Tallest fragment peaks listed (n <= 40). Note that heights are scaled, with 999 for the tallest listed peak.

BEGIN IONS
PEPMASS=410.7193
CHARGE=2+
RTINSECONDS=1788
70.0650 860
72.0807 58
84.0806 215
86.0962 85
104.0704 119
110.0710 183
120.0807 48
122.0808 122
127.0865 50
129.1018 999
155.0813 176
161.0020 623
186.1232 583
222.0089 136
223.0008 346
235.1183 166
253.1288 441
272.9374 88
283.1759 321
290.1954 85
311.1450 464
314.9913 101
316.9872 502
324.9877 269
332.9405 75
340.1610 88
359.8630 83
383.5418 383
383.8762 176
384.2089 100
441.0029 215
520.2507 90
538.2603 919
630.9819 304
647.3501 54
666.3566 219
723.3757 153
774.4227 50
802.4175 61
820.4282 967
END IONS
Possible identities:
- PGKPTSPH | 0.99
Explained intensity: 45%
Cleavages seen: 5 of 7
Protein: Small integral membrane protein 14 (SMIM14, Q96QK8)
Residues: 81-88
Measured neutral mass: 819.424 Da
Residues the ladder does not order: P4-T5, P7-H8
Fragment ions:
70.0650 → imm(P)
84.0806 → imm(K-NH3)
110.0710 → imm(H)
127.0865 → a2
155.0813 → b2
235.1183 → y2-H2O
253.1288 → y2
283.1759 → b3
340.1610 → y3
520.2507 → y5-H2O
538.2603 → y5
647.3501 → b7-H2O
666.3566 → y6
723.3757 → y7
820.4282 → prec

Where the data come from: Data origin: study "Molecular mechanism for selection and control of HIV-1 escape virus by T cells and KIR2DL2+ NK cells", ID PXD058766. Species in the dataset: Homo sapiens and Human immunodeficiency virus 1. Sample conditions: strain: CD4.221-C*12:02; material: B lymphoblastoid cells; treatment: HIV-1 NL4-3 infection; genotype: virus wild type; time: 3 days post infection; extract: HLA class I peptides (W6/32 immunoprecipitation); fraction: even fraction pool. The peptides went into the measurement without being digested by a protease. Instrument for these spectra: Q Exactive HF.